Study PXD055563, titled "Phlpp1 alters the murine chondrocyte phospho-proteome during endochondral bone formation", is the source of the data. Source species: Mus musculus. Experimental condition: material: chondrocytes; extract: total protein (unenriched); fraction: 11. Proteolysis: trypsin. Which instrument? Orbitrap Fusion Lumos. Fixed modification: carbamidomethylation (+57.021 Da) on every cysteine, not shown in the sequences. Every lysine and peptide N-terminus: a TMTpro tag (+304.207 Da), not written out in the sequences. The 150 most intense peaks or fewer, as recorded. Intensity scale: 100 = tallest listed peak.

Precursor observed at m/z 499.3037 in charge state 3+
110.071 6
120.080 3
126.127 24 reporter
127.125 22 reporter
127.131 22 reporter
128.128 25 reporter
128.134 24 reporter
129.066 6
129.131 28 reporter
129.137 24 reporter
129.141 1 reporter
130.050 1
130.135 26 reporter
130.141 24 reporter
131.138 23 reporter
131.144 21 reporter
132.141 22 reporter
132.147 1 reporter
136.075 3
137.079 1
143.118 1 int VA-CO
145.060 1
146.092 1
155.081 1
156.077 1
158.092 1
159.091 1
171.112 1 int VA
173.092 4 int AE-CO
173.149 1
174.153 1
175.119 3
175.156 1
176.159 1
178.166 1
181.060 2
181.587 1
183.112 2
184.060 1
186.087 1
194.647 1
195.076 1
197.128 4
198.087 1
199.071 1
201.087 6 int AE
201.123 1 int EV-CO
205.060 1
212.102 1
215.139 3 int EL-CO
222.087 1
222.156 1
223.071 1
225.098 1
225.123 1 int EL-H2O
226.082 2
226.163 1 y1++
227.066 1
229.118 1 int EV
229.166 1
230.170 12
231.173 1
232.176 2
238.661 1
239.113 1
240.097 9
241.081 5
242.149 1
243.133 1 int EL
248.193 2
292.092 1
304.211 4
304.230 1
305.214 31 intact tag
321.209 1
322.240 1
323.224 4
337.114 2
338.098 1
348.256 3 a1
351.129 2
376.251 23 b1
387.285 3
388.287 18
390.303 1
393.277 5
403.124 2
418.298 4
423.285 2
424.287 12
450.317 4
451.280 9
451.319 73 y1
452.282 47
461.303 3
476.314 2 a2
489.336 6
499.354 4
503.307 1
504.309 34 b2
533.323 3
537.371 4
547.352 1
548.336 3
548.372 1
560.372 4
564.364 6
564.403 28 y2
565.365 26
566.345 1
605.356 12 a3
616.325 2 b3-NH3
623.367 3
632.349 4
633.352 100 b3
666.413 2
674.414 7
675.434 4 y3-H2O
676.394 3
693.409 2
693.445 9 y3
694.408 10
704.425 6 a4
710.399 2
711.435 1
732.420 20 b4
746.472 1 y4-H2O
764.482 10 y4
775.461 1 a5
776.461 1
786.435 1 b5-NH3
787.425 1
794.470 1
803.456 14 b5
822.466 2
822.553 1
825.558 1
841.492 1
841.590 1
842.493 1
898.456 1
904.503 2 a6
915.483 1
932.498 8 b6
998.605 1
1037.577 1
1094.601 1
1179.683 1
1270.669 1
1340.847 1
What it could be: {"AQEVAELK": 0.99}
Molecular formula: C54[13C]14H116N12[15N]4O20 | Precursor mass error: -0.7 ppm | Intensity explained: 68% | Cleavages seen: 7 of 7 | Protein: pre-rRNA 2'-O-ribose RNA methyltransferase FTSJ3 (Ftsj3, Q9DBE9) | Protein positions: 375-382